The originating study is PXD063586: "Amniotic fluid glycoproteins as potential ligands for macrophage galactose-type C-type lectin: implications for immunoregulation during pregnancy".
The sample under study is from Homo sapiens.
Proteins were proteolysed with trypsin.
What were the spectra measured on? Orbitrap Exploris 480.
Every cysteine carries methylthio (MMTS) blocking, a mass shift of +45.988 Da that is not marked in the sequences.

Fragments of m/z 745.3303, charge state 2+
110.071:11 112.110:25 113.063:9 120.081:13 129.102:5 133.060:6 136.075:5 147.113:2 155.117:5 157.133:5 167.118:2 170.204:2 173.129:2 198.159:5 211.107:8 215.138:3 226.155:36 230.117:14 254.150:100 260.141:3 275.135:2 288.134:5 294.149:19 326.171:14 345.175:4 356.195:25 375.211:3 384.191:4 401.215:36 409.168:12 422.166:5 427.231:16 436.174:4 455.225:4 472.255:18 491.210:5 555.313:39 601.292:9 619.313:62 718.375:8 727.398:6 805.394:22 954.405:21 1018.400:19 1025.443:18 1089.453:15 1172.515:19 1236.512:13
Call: (+26.02)-INFACSYPLDM(+15.99)K
How sure: 0.85
Not ruled out: none found
Monoisotopic mass: 1488.6451 Da | Error: +0.6 ppm | Matched intensity: 73% | Protein: Uromodulin (UMOD, P07911) | Location: 421-432 | Neutral mass: 1488.646 Da | Residues the ladder does not order: I1-N2, C5-Y7, P8-D10
Annotation: 112.110 a1, 120.081 Imm-F, 129.102 y1-18, 136.075 Imm-Y, 147.113 y1, 226.155 a2, 254.150 b2, 294.149 y2, 326.171 int(PLD), 345.175 y3-64, 384.191 b3-17, 401.215 b3, 455.225 b4-17, 472.255 b4, 555.313 y5-64, 619.313 y5, 718.375 y6-64, 954.405 y8-64, 1018.400 y8, 1025.443 y9-64, 1089.453 y9, 1172.515 y10-64, 1236.512 y10